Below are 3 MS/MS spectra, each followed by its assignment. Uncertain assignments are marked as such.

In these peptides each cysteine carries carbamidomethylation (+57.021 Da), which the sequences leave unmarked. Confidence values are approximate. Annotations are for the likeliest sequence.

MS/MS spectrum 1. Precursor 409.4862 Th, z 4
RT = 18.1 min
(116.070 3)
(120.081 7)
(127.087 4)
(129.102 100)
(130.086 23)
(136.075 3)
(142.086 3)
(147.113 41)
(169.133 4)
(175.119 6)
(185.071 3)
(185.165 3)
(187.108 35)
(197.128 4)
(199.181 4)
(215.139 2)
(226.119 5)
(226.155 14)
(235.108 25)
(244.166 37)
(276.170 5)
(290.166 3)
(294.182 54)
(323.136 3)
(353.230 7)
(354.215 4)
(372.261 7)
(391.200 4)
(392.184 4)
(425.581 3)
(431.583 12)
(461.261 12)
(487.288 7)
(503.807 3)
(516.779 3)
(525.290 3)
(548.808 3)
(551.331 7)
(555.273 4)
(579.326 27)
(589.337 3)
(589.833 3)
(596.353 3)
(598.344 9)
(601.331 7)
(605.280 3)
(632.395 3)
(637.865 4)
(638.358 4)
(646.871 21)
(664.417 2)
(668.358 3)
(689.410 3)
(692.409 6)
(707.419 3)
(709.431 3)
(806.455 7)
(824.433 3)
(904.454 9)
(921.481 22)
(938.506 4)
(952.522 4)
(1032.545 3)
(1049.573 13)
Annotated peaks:
147.113	y1+ +K
197.128	b2+ +PV
353.230	b3+ +R
579.326	b5+ +PE
290.166	b5++
692.409	b6+ +I
806.455	b7+ +N
921.481	b8+ +D
1049.573	b9+ +K
525.290	b9++
637.865	b11++ +PK
425.581	b11+++
129.102	y1-H2O+
130.086	y1-NH3+
904.454	b8-NH3+
1032.545	b9-NH3+
516.779	b9-NH3++
169.133	a2+
551.331	a5+
664.417	a6+
Best match: PVRPEINDKPKDVK (moderate); else DVKPVRPEINDKPK (very low)

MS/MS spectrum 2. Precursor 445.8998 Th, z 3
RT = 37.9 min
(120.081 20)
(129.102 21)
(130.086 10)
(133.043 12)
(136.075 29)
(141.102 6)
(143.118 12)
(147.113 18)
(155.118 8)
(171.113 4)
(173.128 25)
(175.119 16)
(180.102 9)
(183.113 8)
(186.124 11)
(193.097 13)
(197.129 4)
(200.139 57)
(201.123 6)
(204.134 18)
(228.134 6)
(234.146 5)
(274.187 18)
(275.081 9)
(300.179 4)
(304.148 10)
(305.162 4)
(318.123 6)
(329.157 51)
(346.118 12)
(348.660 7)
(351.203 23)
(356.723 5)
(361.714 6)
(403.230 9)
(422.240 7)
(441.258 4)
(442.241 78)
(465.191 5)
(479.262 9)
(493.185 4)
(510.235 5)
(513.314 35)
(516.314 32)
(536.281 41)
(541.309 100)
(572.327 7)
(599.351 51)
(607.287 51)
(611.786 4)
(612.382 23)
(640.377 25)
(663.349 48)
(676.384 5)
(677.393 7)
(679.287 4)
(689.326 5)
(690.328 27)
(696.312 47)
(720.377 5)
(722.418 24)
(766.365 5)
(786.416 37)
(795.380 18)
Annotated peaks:
147.113	y1+ +K
204.134	y2+ +G
351.203	y3+ +F
422.240	y4+ +A
479.262	y5+ +G
536.281	y6+ +G
696.312	y7+ +C
348.660	y7++
795.380	y8+ +V
329.157	b3+ +RGD
442.241	b4+ +I
541.309	b5+ +V
640.377	b6+ +V
129.102	y1-H2O+
130.086	y1-NH3+
186.124	y2-H2O+
679.287	y7-NH3+
513.314	a5+
612.382	a6+
275.081	CGG internal
346.118	CGGA internal
120.081	immonium F
133.043	immonium C(cam)
Best match: RGDIVVCGGAFGK (very high)

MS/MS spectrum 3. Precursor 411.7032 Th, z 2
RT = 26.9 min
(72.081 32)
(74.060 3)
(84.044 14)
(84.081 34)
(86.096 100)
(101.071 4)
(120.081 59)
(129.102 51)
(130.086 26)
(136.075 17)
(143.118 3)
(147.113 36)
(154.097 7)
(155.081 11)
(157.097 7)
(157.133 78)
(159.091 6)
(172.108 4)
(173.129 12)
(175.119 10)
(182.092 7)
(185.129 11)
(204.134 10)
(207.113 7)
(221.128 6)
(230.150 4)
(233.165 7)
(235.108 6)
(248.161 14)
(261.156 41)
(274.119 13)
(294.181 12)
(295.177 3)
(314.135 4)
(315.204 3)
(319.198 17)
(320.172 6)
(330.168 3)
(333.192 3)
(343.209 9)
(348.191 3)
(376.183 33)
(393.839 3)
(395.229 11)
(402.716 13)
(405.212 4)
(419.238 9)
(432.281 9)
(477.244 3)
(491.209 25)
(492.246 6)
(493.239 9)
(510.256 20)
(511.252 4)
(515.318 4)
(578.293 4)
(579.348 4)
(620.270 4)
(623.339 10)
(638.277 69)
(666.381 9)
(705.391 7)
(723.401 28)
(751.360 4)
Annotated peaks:
147.113	y1+ +K
204.134	y2+ +G
261.156	y3+ +G
376.183	y4+ +D
491.209	y5+ +D
638.277	y6+ +F
751.360	y7+ +L
185.129	b2+ +AL
129.102	y1-H2O+
130.086	y1-NH3+
620.270	y6-H2O+
157.133	a2+
84.081	immonium K-NH3
86.096	immonium L/I
120.081	immonium F
Best match: ALFDDGGK (very high)
Further peaks fit a co-eluting peptide: VGSFIATK, 2+, precursor 411.74. Ions: b2+ 157.097, y2+ 248.161, y3+ 319.198, y4+ 432.281, y5+ 579.348, y6+ 666.381, y7+ 723.401

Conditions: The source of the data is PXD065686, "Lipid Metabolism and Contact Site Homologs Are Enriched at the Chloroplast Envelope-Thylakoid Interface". The sample originates from Lathyrus oleraceus. Protease: trypsin. Instrument: Orbitrap Eclipse.